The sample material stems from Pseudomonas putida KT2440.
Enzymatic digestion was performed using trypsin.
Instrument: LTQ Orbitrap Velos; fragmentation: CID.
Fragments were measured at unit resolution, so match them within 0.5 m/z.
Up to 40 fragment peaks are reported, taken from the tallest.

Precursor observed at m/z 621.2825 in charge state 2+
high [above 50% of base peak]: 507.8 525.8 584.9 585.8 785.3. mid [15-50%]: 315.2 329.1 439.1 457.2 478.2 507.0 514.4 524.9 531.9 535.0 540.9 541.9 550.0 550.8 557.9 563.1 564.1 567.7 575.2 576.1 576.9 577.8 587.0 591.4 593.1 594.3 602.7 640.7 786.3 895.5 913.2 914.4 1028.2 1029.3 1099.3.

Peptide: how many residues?
Length: 12 residues.

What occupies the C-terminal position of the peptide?
It is lysine (K).

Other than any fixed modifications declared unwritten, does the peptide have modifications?
No reportable modification.

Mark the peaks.
535.0 is y5 | 785.3 is y7 +YS | 913.2 is y8 +Q | 1028.2 is y9 +D | 1099.3 is y10 +A | 550.0 is y10^2+ | 585.8 is y11^2+ +A | 329.1 is b4 | 439.1 is b5-H2O | 457.2 is y8^2+ or b5 | 786.3 is y7 M+1 | 914.4 is y8 M+1

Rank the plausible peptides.
AAADQYSTESAK
Confidence: almost certain

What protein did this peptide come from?
BNR domain protein (PP_2018, Q88LB7), residues 9 to 20.

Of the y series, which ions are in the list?
y5, y7, y8, y9, y10 and y11.

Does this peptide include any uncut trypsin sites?
No, none.